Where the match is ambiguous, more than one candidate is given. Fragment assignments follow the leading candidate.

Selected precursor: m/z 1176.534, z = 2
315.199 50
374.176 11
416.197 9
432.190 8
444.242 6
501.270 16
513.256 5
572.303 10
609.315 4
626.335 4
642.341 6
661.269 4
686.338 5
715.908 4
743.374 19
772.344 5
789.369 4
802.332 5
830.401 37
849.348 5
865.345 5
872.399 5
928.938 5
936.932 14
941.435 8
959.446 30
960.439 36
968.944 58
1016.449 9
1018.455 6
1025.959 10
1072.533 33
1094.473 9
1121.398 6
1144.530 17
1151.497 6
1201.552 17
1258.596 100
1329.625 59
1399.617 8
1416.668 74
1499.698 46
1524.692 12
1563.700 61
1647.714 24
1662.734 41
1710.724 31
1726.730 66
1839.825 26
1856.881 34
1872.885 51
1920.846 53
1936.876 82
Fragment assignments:
y3: 315.199
y4: 444.242
y5: 501.270
y6: 572.303
y7: 686.338
y8: 743.374
y9: 830.401
y10: 959.446
y11: 1072.533
y13: 1258.596
y14: 1329.625
y15: 1416.668
y16: 1563.700
y17: 1726.730
y18: 1839.825
y19: 1936.876
y19 2+: 968.944
y20 2+: 1025.959
b4: 416.197
b5: 513.256
b6: 626.335
b7: 789.369
b10: 1094.473
b11: 1151.497
y10-H2O: 941.435
y15-NH3: 1399.617
y16-CH4SO: 1499.698
y17-CH4SO: 1662.734
y19-NH3 2+: 960.439
b6-NH3: 609.315
b7-NH3: 772.344
b8-CH4SO: 872.399
parent-CH4SO 2+: 1144.530
PIM[+31.9898] internal: 374.176
Shortlist:
1) MGINPIM[+31.9898]M[+15.9949]SAGELESGNAGEPAK (high, 90%)
Modifications: dioxidation on M7 and oxidation on M8; Elemental formula: C95H158N26O37S3; Calculated monoisotopic mass: 2351.0443 Da; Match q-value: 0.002; Neutral mass: 2351.053 Da; Order not shown by the fragments: M1-I3, P21-K23

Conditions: Organism of origin: Arabidopsis thaliana. Experimental condition: strain: Col-0; time: 2.5 weeks growth; medium: soil, 16 hour photoperiod. Cleavage enzyme: trypsin. Instrument for these spectra: Q Exactive.